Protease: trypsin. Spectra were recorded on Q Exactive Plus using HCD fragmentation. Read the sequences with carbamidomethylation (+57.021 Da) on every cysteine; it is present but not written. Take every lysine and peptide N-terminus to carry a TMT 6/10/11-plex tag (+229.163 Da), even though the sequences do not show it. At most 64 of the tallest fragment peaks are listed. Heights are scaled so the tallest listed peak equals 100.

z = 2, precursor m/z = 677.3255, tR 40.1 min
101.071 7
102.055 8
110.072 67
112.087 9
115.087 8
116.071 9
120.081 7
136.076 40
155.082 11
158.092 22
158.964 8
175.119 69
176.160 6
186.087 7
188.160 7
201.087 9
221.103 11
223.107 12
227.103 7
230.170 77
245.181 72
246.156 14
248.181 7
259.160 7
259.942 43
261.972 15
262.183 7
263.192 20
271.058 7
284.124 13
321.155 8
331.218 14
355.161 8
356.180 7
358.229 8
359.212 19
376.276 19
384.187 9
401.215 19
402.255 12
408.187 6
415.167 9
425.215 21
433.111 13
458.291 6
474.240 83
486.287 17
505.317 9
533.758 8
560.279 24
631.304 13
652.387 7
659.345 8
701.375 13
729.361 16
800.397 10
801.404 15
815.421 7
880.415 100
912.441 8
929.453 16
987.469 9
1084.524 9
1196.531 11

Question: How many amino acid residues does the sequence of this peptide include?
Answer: Residues: 10.

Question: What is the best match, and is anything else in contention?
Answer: EDPSAAESYR, very high

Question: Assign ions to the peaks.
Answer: y8 (880.415) | b2 (474.240) | cleaved tag (230.170) | y1 (175.119) | imm. Y (136.076) | y1-NH3 (158.092) | y3 (425.215) | b1 (359.212) | b5 (729.361) | a1 (331.218) | b6 (800.397) | imm. R-NH3 (112.087) | imm. E (102.055) | y2-NH3 (321.155) | y3-NH3 (408.187)

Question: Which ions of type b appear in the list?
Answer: b1, b2, b5 and b6.

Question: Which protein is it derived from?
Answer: PAS domain-containing serine/threonine-protein kinase (Pask, Q8CEE6), residues 584 to 593.

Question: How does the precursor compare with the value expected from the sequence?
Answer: The expected m/z is 677.3278, making the error -3.4 ppm.